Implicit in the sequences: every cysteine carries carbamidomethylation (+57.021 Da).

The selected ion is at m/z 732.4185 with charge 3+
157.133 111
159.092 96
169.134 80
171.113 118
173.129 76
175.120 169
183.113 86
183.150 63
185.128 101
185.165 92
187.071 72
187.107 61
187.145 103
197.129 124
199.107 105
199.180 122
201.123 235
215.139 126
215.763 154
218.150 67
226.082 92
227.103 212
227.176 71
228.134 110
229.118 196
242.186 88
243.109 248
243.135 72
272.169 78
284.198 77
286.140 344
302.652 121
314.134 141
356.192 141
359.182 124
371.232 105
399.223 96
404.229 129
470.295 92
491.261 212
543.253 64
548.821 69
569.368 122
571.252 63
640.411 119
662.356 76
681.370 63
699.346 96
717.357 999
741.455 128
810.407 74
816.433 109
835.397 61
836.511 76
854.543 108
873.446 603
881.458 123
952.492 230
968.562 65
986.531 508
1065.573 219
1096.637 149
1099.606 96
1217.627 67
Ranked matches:
- LKEVVATINQILGVPESWAK: 0.99
PTMs: none; Elemental formula: C101H167N25O29; Precursor error: -1.1 ppm; Share of listed intensity explained: 72%; Cleavages seen: 16 of 19; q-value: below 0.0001; Protein match: Beta parvin (EmuJ_000805600, A0A068YDT9); Location: 143-162; Taxon: Echinococcus multilocularis; Measured neutral mass: 2194.234 Da; Order taken from the database: L1-K2, P15-E16, A19-K20
Ions assigned: [(159.092, "imm(W)"), (169.134, "VP-CO internal"), (171.113, "VA internal"), (187.145, "TI-CO internal"), (197.129, "VP internal"), (199.107, "PE-CO internal"), (199.180, "IL-CO internal"), (201.123, "y2-NH3"), (215.139, "TI internal"), (218.150, "y2"), (227.103, "PE internal"), (227.176, "IL internal"), (228.134, "IN internal"), (229.118, "EV internal"), (242.186, "b2"), (243.109, "NQ internal"), (284.198, "ILG internal"), (314.134, "PES internal"), (356.192, "INQ internal"), (359.182, "y6²⁺"), (371.232, "b3"), (399.223, "EVVA internal"), (404.229, "y3"), (470.295, "b4"), (491.261, "y4"), (548.821, "b10²⁺"), (569.368, "b5"), (571.252, "PESWA internal"), (640.411, "b6"), (662.356, "y12-H2O²⁺"), (699.346, "y6-H2O"), (717.357, "y6"), (741.455, "b7"), (816.433, "y7"), (836.511, "b8-H2O"), (854.543, "b8"), (873.446, "y8"), (968.562, "b9"), (986.531, "y9"), (1096.637, "b10"), (1099.606, "y10")]

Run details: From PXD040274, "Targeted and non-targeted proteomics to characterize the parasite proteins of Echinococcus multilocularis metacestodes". The sample is from Echinococcus multilocularis. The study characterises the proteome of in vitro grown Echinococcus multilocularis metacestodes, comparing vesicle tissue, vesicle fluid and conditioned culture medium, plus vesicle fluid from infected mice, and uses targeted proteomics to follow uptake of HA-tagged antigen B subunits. Recorded for this sample: material: metacestode vesicle tissue; method: nanoLC C18, Q Exactive, data-dependent label-free. The enzyme used for digestion was trypsin. Precursor fragmentation: HCD.